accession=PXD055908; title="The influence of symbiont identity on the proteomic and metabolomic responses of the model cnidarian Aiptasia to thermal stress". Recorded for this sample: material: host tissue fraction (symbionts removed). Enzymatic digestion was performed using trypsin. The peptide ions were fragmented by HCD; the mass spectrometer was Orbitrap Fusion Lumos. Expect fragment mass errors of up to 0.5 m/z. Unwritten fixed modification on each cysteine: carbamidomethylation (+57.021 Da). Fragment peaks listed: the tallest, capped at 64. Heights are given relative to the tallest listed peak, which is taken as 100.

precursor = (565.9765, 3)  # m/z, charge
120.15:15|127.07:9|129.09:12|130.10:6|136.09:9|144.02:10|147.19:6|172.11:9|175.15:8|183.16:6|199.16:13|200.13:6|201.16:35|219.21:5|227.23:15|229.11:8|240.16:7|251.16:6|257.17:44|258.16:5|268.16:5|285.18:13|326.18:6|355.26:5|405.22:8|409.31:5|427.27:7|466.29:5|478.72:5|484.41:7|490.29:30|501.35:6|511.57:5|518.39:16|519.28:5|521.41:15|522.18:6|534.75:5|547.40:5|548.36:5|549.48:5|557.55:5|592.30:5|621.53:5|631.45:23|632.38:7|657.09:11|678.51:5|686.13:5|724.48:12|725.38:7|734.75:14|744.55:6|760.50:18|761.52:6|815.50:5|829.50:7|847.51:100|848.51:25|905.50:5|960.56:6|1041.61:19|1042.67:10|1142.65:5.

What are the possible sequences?
DLPEVTPEALEQVKK
Reliability: near certain

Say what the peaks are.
{"129.09": "y1-H2O", "147.19": "y1", "201.16": "a2", "229.11": "b2", "257.17": "y2-H2O", "326.18": "b3", "490.29": "y13 3+", "521.41": "y9 2+", "621.53": "y11 2+", "631.45": "y5", "632.38": "y5 13C", "686.13": "y12 2+", "734.75": "y13 2+", "744.55": "y6", "815.50": "y7", "1041.61": "y9", "1042.67": "y9 13C", "1142.65": "y10"}